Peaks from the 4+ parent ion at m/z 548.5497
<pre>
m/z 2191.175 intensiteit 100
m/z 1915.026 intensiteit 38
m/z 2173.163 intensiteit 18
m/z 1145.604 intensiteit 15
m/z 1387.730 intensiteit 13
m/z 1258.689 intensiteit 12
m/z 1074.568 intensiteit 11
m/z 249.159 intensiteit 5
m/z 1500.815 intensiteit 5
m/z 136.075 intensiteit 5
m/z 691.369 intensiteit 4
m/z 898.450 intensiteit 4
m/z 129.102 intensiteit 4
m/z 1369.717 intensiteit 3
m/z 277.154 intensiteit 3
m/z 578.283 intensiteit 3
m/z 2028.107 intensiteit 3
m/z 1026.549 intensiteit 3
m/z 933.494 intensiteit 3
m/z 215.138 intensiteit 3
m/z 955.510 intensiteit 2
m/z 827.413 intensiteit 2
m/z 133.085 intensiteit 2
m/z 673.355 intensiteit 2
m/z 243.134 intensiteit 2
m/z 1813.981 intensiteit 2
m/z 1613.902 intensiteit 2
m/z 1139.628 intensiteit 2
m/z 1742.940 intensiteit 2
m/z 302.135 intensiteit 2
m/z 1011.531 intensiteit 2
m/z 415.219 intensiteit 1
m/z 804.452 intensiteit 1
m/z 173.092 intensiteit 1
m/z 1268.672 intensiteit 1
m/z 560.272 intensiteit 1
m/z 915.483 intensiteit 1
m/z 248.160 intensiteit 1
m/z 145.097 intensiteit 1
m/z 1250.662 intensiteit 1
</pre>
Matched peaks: 248.16 (y2 +KT); 1074.57 (y10); 1145.60 (y11 +A); 1258.69 (y12 +L); 1387.73 (y13 +E); 1500.82 (y14 +L); 1613.90 (y15 +I); 1742.94 (y16 +E); 1813.98 (y17 +A); 1915.03 (y18 +T); 2028.11 (y19 +L); 277.15 (b2 +YL); 578.28 (b5 +TAE); 691.37 (b6 +I); 804.45 (b7 +L); 933.49 (b8 +E); 1369.72 (y13-H2O); 560.27 (b5-H2O); 673.36 (b6-H2O); 915.48 (b8-H2O); 249.16 (a2); 2191.18 (parent); 145.10 (TA-CO internal); 173.09 (TA internal); 215.14 (LT internal); 243.13 (EI internal); 302.14 (TAE internal); 415.22 (LTAE internal); 136.08 (imm Y)
Call: YLTAEILELAGNAARDNKKT
Match probability: 99%
Next best: none found
PTMs: none | Theoretical neutral mass: 2190.1644 Da | Share of listed intensity explained: 86% | Bond coverage: 11 of 19 | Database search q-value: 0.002 | Residues the ladder does not order: G11-K18, K19-T20

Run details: Sample from Homo sapiens. Sample details: run type: fraction series; strain: SK-N-MC expressing HLA-A*02:01; material: cells; health: Ewing sarcoma; treatment: untreated; extract: HLA class I peptides (bb7.2 immunoprecipitation); fraction: 9. Note that the peptides were measured with no protease digestion. MS/MS acquired on Orbitrap Fusion.